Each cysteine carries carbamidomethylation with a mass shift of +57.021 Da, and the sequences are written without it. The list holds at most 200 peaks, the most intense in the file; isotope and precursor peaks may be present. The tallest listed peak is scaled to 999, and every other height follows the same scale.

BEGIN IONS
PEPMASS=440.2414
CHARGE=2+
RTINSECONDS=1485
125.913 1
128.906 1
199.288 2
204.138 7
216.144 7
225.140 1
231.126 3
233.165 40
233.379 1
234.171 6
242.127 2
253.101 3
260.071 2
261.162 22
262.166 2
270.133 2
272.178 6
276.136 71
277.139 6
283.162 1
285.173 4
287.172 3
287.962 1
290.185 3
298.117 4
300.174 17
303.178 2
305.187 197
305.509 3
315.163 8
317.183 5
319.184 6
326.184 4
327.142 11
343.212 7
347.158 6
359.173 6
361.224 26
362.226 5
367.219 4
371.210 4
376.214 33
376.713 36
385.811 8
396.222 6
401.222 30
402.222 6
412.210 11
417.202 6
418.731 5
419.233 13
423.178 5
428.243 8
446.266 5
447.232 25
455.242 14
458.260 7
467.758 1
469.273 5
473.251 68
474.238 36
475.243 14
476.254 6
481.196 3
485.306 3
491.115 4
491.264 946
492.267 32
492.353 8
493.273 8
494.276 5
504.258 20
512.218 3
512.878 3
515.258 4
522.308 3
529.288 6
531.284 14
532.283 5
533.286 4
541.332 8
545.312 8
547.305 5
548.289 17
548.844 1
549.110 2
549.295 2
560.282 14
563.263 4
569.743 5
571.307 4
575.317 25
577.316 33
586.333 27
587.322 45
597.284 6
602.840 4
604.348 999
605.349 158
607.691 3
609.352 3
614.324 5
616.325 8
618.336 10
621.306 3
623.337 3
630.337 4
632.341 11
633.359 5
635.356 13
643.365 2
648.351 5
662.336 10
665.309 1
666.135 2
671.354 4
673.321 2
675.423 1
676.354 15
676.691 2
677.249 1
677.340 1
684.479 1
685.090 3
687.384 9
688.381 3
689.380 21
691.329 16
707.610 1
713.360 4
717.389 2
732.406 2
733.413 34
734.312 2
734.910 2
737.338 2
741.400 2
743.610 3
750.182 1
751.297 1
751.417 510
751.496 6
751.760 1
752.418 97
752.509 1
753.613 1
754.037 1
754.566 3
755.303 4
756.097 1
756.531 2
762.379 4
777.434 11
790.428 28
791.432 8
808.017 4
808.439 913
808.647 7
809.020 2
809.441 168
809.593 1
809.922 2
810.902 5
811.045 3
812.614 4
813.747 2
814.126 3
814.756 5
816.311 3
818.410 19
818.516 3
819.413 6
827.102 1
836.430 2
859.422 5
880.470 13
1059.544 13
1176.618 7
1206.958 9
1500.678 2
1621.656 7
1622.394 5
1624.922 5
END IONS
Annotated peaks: 204.14: y2, 305.19: y3, 491.26: y4, 604.35: y5, 751.42: y6, 376.21: y6(2+), 808.44: y7, 276.14: b3, 676.35: b6, 287.17: y3-H2O, 473.25: y4-H2O, 474.24: y4-NH3, 586.33: y5-H2O, 587.32: y5-NH3, 733.41: y6-H2O, 790.43: y7-H2O, 371.21: b4-H2O, 648.35: a6, 233.17: internal FI-CO, 261.16: internal FI, 272.18: internal IW-CO, 300.17: internal IW, 401.22: internal IWT, 548.29: internal FIWT, 234.17: internal FI-CO 13C, 262.17: internal FI 13C, 277.14: b3 13C, 402.22: internal IWT 13C, 475.24: y4-NH3 13C, 492.27: y4 13C, 493.27: y4 13C2, 494.28: y4 13C3, 549.30: internal FIWT 13C, 605.35: y5 13C, 752.42: y6 13C, 791.43: y7-H2O 13C, 809.44: y7 13C
Leading candidate: AGFIWTGK
Confidence: almost certain, 99%
PTMs: none
Elemental formula: C43H62N10O10
Monoisotopic mass: 878.4650 Da
Precursor error: +3.6 ppm
Bond coverage: 6 of 7
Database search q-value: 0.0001
Order taken from the database: G7-K8

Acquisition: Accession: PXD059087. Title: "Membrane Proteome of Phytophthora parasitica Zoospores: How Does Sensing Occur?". The sample analysed here came from Phytophthora nicotianae. The sample: material: zoospore flagella membrane fraction; time: zoospore stage; medium: V8 liquid medium, then 2% water agar for 7 days, zoospores released in water; extract: membrane-enriched (Mem-PER), SDS-PAGE gel band in-gel tryptic digest. The protease used was trypsin. The data come from timsTOF Pro.